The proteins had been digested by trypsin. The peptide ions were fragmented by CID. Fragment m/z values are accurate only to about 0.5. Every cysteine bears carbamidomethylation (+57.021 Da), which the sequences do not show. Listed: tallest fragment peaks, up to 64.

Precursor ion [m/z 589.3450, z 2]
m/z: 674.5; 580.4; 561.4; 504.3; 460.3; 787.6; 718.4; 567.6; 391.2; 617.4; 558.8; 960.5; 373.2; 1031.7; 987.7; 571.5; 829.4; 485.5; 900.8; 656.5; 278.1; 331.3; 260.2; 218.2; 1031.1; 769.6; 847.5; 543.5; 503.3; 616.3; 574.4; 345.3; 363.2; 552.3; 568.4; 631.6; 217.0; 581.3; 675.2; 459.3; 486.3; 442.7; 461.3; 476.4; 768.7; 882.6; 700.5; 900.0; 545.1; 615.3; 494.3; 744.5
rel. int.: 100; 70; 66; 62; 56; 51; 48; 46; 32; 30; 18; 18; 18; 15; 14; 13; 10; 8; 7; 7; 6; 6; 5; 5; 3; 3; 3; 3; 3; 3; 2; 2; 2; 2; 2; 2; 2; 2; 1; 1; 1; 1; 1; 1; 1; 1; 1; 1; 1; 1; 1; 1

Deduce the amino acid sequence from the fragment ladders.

At charge 2+, a precursor m/z of 589.3450 gives a neutral mass of 1176.675 Da.

The y series is read from the C-terminus and starts from water plus a proton (19.018):
y2 218.2: +199.2 = a mass that would fit A + K/Q
y3 331.3: +113.1 = L/I
y4 460.3: +129.0 = E
y5 561.4: +101.1 = T
y6 674.5: +113.1 = L/I
y7 787.6: +113.1 = L/I
y9 987.7: +200.1 = a mass that would fit A + E, or L/I + S, or T + V
MH+ - last y ion: 190.0 = an open gap

The b-ion series, read from the N-terminus, with a start of 1.007 (one proton):
b2 278.1: +277.1 = a mass that would fit N + Y
b3 391.2: +113.1 = L/I
b4 504.3: +113.1 = L/I
b5 617.4: +113.1 = L/I
b6 718.4: +101.0 = T
b7 847.5: +129.1 = E
b8 960.5: +113.0 = L/I
b9 1031.7: +71.2 = A
Beyond the last b ion, up to the whole peptide (MH+, less water): 128.0 = K/Q

Given the precursor mass, the b ion at 278.1 and the y ion at 987.7 break bonds that are 87.1 apart: S

Sequence with mass gaps: [190.0]SLLLTELA(K/Q). I and L are not distinguished.

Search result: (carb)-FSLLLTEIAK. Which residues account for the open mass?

The gap of 190.0 is (carb)-F, calculated 190.074.
The whole peptide comes to 1176.675 Da, against 1176.675 measured.

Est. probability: 90%
Assigned peaks:
- 218.2: y2
- 331.3: y3
- 460.3: y4
- 561.4: y5
- 674.5: y6
- 787.6: y7
- 987.7: y9
- 278.1: b2
- 391.2: b3
- 504.3: b4
- 617.4: b5
- 718.4: b6
- 847.5: b7
- 960.5: b8
- 1031.7: b9
- 656.5: y6-H2O
- 769.6: y7-H2O
- 485.5: y9-H2O(2+)
- 260.2: b2-H2O
- 373.2: b3-H2O
- 700.5: b6-H2O
- 829.4: b7-H2O
- 363.2: a3
- 580.4: p-H2O(2+)
- 461.3: y4 isotope